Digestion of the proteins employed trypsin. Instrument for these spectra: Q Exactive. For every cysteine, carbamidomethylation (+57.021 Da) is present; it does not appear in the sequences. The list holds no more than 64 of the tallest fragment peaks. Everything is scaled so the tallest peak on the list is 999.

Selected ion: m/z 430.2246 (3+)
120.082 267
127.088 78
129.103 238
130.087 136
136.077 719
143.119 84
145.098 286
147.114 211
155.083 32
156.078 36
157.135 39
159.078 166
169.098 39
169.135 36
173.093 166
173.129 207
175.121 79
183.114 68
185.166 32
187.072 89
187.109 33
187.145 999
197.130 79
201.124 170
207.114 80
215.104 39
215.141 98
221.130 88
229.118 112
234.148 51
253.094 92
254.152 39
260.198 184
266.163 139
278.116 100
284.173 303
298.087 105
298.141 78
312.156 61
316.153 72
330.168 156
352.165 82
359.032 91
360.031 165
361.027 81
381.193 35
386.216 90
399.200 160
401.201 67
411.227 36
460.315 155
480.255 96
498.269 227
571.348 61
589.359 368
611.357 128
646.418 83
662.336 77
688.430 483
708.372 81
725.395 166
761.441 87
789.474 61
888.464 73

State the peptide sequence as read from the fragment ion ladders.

Precursor neutral mass is 1287.652 Da (m/z 430.2246, charge state 3+).

The y ladder begins at 19.018 (water plus a proton) and is read from the C-terminus:
y1 147.114: +128.096 = K
y2 284.173: +137.059 = H
y3 399.200: +115.027 = D
y4 498.269: +99.069 = V
y5 611.357: +113.088 = L/I
y6 725.395: +114.038 = N
y7 888.464: +163.069 = Y
How far from the last y ion to MH+? 400.20 = an unresolved gap

From a start of one proton (1.007), the b ions read from the N-terminal end:
b2 215.141: +214.134 = possibly L/I + T (order not shown)
b3 330.168: +115.027 = D
b4 401.201: +71.033 = A

Together the steps give [gap 214.134]DAYNLVDHK, with each open stretch written as its mass. L is written for L/I.

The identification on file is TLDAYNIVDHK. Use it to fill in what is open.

214.134 Da is TL, whose residues add up to 214.132.
Peptide mass: 1287.646 Da (calculated).

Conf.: 0.99
Annotation:
y1-H2O: 129.103
y1-NH3: 130.087
imm. Y: 136.077
y1: 147.114
internal DA-CO: 159.078
internal DA: 187.072
internal VD-CO: 187.109
a2: 187.145
b2-H2O: 197.130
internal LD-CO: 201.124
internal VD: 215.104
b2: 215.141
internal LD: 229.118
internal DH: 253.094
y2-H2O: 266.163
internal YN: 278.116
y2: 284.173
b3-H2O: 312.156
b3: 330.168
internal VDH: 352.165
y3-H2O: 381.193
y3: 399.200
b4: 401.201
y8^2: 480.255
y4: 498.269
y5: 611.357
y6-NH3: 708.372
y6: 725.395
y7: 888.464